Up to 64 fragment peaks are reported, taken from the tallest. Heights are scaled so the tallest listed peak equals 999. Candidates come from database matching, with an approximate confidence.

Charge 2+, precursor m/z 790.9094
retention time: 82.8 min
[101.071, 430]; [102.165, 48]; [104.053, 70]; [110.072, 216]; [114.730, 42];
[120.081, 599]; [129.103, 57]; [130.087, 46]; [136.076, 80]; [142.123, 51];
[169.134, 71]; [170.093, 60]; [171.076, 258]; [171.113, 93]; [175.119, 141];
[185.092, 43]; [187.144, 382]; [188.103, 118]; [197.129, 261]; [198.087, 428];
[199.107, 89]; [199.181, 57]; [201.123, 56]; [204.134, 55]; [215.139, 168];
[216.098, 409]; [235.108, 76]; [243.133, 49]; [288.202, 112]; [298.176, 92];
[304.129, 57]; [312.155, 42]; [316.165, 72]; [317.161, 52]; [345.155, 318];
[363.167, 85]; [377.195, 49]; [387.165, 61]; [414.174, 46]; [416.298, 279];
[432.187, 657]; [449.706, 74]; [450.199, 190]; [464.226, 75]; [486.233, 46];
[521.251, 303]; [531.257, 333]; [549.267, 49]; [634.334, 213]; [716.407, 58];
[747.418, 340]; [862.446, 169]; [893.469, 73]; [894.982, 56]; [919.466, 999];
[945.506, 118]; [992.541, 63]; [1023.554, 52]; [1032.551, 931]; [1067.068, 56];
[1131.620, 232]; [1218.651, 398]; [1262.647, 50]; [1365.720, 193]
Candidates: {"(+57.02)-ASFSVLGDILGSAMR": "medium, 70%", "something unlisted": "very low, 30%"}
Precursor neutral mass: 1579.804 Da
Marked peaks: 919.466 = y9, 1032.551 = y10, 432.187 = b4-H2O, 120.081 = Imm-F, 101.071 = a1, 198.087 = b2-H2O, 216.098 = b2, 1218.651 = y12, 747.418 = y7, 531.257 = b5-H2O, 345.155 = b3-H2O, 521.251 = y5, 1131.620 = y11, 634.334 = y6, 1365.720 = y13, 450.199 = b4, 862.446 = y8, 175.119 = y1, 188.103 = a2, 171.113 = LG internal, 363.167 = b3, 235.108 = SF internal, 464.226 = y4, 104.053 = Imm-M, 377.195 = y3, 549.267 = b5

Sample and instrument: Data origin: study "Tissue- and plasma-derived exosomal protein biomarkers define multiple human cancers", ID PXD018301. Species listed for the study: Homo sapiens and Mus musculus. Sample details: strain: 4T1 (breast cancer cell line); material: exosomes from cell culture supernatant; extract: sequential ultracentrifugation, tryptic digest. Proteins were digested with trypsin. The experiment used HCD for fragmentation.